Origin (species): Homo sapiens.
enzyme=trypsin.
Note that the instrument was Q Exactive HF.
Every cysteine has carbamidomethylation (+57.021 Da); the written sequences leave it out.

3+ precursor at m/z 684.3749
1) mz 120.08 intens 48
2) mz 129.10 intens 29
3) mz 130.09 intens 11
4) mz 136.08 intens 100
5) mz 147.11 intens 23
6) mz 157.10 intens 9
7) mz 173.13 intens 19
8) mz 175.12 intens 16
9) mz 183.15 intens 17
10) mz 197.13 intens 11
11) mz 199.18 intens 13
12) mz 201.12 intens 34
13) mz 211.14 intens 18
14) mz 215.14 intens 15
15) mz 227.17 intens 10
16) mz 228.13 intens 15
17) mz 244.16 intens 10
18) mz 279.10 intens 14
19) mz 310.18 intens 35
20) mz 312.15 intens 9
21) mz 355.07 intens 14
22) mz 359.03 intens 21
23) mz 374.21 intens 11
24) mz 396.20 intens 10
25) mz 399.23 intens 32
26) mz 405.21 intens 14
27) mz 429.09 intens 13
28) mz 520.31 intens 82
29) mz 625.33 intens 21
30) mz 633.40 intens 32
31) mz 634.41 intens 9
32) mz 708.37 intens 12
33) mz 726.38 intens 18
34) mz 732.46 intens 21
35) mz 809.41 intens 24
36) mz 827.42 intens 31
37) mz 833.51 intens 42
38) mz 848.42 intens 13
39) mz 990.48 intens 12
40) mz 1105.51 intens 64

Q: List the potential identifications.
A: RLQ[Deamidated]PQ[Deamidated]TTYDITVLPIYK (prob. 95%)

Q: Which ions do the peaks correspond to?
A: {"147.11": "y1+", "310.18": "y2+", "520.31": "y4+", "633.40": "y5+", "732.46": "y6+", "833.51": "y7+", "399.23": "b3+", "625.33": "b5+", "726.38": "b6+", "827.42": "b7+", "990.48": "b8+", "1105.51": "b9+", "129.10": "y1-H2O+", "130.09": "y1-NH3+", "809.41": "b7-H2O+", "405.21": "b7-H2O++", "173.13": "internal TV-CO", "183.15": "internal LP-CO", "197.13": "internal IT-H2O", "201.12": "internal TV", "211.14": "internal LP", "215.14": "internal IT", "279.10": "internal YD", "374.21": "internal PIY", "136.08": "Y immonium"}